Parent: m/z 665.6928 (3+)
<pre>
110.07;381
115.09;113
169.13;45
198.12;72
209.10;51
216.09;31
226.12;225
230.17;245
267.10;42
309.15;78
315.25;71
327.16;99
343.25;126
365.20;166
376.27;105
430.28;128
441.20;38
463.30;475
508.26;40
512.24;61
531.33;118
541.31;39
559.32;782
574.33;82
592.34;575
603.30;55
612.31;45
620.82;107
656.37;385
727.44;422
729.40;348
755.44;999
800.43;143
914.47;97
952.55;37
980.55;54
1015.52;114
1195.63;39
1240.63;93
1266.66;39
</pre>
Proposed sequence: [+229.1629]-LSEPVPQTNAHESK[+229.1629]
Confidence: secure
Chemical formula: C81[13C]8H145N21[15N]2O28
Theoretical neutral mass: 1994.0838 Da
Precursor error: -13.7 ppm
Intensity explained: 97%
Protein: 1-phosphatidylinositol 4,5-bisphosphate phosphodiesterase gamma-1 (Plcg1, Q62077)
Observed mass: 1994.057 Da
Identified fragments: 110.07 imm. H, 198.12 int PQ-CO, 209.10 int AH, 216.09 int TN, 226.12 int PQ, 230.17 cleaved tag, 267.10 int HE, 309.15 int PQT-H2O, 315.25 a1, 327.16 int PQT, 343.25 b1, 365.20 y4^2, 376.27 y1, 430.28 b2, 441.20 int PQTN, 463.30 y2, 508.26 y7^2, 512.24 int PQTNA, 531.33 a3, 541.31 b3-H2O, 559.32 b3, 574.33 y3-H2O, 592.34 y3, 612.31 y9-NH3^2, 620.82 y9^2, 656.37 b4, 727.44 a5, 729.40 y4, 755.44 b5, 800.43 y5, 914.47 y6, 952.55 a7, 980.55 b7, 1015.52 y7, 1195.63 b9, 1240.63 y9, 1266.66 b10

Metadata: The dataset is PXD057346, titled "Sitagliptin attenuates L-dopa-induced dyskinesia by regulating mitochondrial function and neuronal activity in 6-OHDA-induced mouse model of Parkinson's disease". Taxon: Mus musculus. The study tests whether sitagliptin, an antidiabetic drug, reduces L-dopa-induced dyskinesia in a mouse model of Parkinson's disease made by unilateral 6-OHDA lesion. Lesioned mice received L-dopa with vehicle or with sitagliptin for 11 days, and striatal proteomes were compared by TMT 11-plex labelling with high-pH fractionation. Digestion enzyme: trypsin. MS/MS on Orbitrap Exploris 240, fragmentation by HCD.